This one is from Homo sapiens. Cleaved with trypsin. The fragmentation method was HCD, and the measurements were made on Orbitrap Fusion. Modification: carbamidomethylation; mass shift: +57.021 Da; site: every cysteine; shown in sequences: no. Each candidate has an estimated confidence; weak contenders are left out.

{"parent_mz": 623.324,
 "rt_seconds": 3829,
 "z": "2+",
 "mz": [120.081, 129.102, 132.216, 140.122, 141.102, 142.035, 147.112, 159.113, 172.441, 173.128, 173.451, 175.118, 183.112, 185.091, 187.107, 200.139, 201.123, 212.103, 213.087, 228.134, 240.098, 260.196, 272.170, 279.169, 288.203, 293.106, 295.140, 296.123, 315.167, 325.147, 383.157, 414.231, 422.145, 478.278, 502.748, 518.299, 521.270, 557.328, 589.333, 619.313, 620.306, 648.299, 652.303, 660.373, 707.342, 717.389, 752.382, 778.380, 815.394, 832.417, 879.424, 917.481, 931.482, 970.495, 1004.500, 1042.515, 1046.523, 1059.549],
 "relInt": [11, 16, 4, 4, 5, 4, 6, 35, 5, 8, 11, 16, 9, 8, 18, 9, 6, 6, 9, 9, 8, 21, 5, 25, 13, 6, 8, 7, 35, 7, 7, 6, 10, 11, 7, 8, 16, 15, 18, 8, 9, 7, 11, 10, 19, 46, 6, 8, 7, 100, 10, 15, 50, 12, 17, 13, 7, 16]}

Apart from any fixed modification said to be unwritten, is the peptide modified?
Yes. Modification list: deamidation on N5.

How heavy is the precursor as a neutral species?
The calculation (m/z − 1.00728) × 2 returns 1244.633 Da.

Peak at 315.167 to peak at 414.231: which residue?
That is a gap of 99.064, so it matches valine (V) (residue mass 99.068).

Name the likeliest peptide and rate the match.
SVQVN(deam)GAATELR (0.99)

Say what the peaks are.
[(832.417, "y8"), (931.482, "y9"), (717.389, "y7"), (159.113, "a2"), (315.167, "b3"), (187.107, "b2"), (589.333, "y5"), (175.118, "y1"), (521.270, "y10-H2O^2+"), (1059.549, "y10"), (288.203, "y2"), (1042.515, "y10-NH3"), (660.373, "y6"), (228.134, "internal-VQ"), (200.139, "internal-VQ-CO"), (518.299, "y4"), (815.394, "y8-NH3"), (414.231, "b4")]

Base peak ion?
That's y8 at m/z 832.417, in other words the last 8 residues (NGAATELR), charge 1+.

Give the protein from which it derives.
La-related protein 4B (LARP4B, Q92615), residues 635 to 646.